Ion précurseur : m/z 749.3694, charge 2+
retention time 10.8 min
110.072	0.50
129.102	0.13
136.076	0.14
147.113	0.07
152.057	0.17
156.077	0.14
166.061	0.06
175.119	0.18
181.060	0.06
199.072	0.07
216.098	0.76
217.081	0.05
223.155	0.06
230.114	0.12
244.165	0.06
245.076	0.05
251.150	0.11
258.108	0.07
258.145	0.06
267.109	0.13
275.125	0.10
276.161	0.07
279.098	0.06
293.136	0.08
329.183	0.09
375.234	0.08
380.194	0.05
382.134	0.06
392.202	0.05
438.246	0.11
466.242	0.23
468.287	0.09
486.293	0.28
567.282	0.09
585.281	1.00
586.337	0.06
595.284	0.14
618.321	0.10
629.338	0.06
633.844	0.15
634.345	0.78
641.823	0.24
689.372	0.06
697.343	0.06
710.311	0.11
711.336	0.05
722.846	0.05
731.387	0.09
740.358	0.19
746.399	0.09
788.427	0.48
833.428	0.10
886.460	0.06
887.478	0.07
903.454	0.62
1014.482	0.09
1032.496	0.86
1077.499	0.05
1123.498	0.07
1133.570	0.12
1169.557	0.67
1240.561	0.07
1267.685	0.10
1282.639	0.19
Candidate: SQIHEDGLNEVTR
ID confidence: confident
Other contenders: n/a
Modified residues: none
Monoisotopic mass: 1496.7219 Da
Precursor error: +1.5 ppm
Intensity explained: 66%
Backbone bonds with an ion: 8 of 12
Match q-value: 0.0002
Protein match: Histidine--tRNA ligase, mitochondrial (HTS1, P07263)
Protein positions: 529-541
Precursor neutral mass: 1496.724 Da
Cleavage: one end was not made by the enzyme
Marked peaks: 175.119 y1 +R, 375.234 y3 +VT, 618.321 y5 +NE, 788.427 y7 +GL, 903.454 y8 +D, 1032.496 y9 +E, 1169.557 y10 +H, 585.281 y10^2, 1282.639 y11 +I, 641.823 y11^2, 216.098 b2 +SQ, 329.183 b3 +I, 466.242 b4 +H, 595.284 b5 +E, 710.311 b6 +D, 1123.498 b10, 1014.482 y9-H2O, 697.343 y12-NH3^2, 199.072 b2-NH3, 438.246 a4, 740.358 parent-H2O^2, 217.081 int ED-CO, 223.155 int IH-CO, 245.076 int ED, 251.150 int IH, 267.109 int HE, 380.194 int IHE, 382.134 int HED, 110.072 imm. H

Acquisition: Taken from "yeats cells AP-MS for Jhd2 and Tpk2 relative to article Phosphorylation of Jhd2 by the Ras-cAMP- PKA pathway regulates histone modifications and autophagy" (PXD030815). Taxonomy: Saccharomyces cerevisiae. The sample: material: affinity-purified protein complexes from cell lysate; medium: YPD rich medium; time: grown to OD600 1.0; extract: anti-FLAG or IgG bead affinity purification, on-bead trypsin digest. Enzymatic digestion was performed using trypsin. Fragmentation: HCD; instrument: Q Exactive HF.